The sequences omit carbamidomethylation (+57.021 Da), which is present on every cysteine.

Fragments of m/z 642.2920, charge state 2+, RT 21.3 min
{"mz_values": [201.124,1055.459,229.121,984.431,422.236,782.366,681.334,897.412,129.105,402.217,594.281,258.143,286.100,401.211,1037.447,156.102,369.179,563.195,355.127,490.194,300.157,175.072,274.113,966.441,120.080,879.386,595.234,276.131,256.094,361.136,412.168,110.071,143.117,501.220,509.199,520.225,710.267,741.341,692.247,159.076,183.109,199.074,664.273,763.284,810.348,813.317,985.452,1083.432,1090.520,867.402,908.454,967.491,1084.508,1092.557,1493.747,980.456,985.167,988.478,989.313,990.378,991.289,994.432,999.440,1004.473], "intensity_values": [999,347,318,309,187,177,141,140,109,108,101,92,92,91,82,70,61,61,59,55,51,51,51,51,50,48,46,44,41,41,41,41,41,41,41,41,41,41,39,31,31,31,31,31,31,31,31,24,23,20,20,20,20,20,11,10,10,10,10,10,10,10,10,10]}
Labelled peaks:
422.236,y3
594.281,y5
681.334,y6
782.366,y7
897.412,y8
984.431,y9
1055.459,y10
229.121,b2
300.157,b3
258.143,y2-NH3
879.386,y8-H2O
1037.447,y10-H2O
369.179,b4-H2O
201.124,a2
159.076,internal AS
361.136,internal DTSG
120.080,imm F
Call: DIASDTSGDFQK
Assignment confidence: almost certain
Elemental formula: C53H82N14O23
Explained intensity: 64%
Backbone bonds with an ion: 7 of 11
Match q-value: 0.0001
Source protein: Annexin A1 (ANXA1, P51662)
Species: Oryctolagus cuniculus
Observed mass: 1282.569 Da
Residues whose order the peaks leave open: D1-I2, G8-D9, F10-K12

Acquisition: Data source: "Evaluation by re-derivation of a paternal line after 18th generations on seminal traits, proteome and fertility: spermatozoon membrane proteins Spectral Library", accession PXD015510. Taxonomy: Oryctolagus cuniculus cuniculus. The sample: strain: paternal line R; material: spermatozoa. The protease here was trypsin. Spectra from TripleTOF 5600.